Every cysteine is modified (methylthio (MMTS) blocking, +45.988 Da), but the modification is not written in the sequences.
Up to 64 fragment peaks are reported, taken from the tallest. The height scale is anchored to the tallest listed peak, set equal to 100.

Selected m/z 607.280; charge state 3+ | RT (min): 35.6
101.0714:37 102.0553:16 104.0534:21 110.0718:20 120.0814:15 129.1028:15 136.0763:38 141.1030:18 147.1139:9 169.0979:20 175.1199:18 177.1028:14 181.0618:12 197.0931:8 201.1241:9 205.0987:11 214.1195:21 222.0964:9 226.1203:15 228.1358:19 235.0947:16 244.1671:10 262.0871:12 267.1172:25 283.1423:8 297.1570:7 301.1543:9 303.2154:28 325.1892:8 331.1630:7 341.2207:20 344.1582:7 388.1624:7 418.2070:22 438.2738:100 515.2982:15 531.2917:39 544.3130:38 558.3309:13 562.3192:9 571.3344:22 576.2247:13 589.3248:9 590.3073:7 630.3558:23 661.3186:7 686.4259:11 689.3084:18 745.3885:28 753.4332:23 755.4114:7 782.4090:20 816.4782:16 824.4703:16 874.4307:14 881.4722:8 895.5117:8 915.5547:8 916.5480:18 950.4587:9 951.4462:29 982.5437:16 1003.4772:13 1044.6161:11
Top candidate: YSHMGIQEEDVLNER
Probability: 0.99
Chemical formula: C76H118N22O28S | Theoretical neutral mass: 1818.8207 Da | Backbone bonds with an ion: 10 of 14 | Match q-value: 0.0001 | Protein: Phosphatidate phosphatase APP1 (APP1, P53933) | Species: Saccharomyces cerevisiae | Precursor neutral mass: 1818.818 Da
Ion assignments: 175.1199 is y1, 418.2070 is y3, 531.2917 is y4, 630.3558 is y5, 745.3885 is y6, 874.4307 is y7, 1003.4772 is y8, 388.1624 is b3, 576.2247 is b5, 689.3084 is b6, 661.3186 is a6, 101.0714 is imm. Q, 102.0553 is imm. E, 104.0534 is imm. M, 110.0718 is imm. H, 136.0763 is imm. Y

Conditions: The sample analysed here came from Saccharomyces cerevisiae. The peptides come from proteins digested with trypsin.